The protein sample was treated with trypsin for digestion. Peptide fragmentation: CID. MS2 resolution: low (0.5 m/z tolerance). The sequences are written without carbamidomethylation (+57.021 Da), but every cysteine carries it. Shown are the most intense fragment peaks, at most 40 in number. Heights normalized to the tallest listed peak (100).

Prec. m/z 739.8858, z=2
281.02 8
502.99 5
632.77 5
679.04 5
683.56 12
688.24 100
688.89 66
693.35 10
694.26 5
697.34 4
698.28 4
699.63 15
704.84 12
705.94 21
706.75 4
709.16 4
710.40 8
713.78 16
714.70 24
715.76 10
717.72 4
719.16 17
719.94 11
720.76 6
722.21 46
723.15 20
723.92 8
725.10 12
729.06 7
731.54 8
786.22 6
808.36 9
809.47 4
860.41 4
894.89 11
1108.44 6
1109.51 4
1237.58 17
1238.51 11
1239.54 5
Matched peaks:
683.56,y10++
693.35,y5+
694.26,y5+ isotope
786.22,b6+
808.36,y6+
809.47,y6+ isotope
1108.44,y8+
1109.51,y8+ isotope
1237.58,y9+
1238.51,y9+ isotope
Candidates: {"LKENWDYLLER": "90%"}
Modified residues: none | Error: +0.4 ppm | Intensity explained: 15% | Backbone bonds with an ion: 5 of 10 | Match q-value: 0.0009 | Order not fixed by the main ion series: N4-W5, Y7-R11